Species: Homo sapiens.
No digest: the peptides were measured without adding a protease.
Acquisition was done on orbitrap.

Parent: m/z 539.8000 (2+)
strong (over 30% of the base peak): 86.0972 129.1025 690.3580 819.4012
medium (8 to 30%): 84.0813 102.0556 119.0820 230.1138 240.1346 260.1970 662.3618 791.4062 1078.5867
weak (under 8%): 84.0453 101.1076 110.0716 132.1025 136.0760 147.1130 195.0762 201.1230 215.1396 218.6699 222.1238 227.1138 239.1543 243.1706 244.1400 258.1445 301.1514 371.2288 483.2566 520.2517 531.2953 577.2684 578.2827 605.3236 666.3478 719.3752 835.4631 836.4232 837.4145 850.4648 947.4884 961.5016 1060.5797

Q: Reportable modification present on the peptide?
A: Negative.

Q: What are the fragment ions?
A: {"y1": 132.1025, "y2": 260.1970, "y7": 835.4631, "b2": 244.1400, "b4": 520.2517, "b5": 577.2684, "b6": 690.3580, "b7": 819.4012, "b8": 947.4884, "y2-17": 243.1706, "y3-18": 371.2288, "b2-17": 227.1138, "a6": 662.3618, "a7": 791.4062, "prec": 1078.5867, "internal-EK-18": 240.1346, "internal-EK": 258.1445, "immonium E-18": 84.0453, "immonium K-17": 84.0813, "immonium L/I": 86.0972, "immonium K": 101.1076, "immonium E": 102.0556}

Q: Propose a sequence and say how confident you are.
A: SRFEGLEKI
Estimated confidence: confident, 99%

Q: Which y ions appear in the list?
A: y1, y2 and y7.

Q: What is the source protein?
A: Glutathione S-transferase Mu 4 (GSTM4, Q03013), residues 186 to 194 (other genes whose proteins hold it: 2).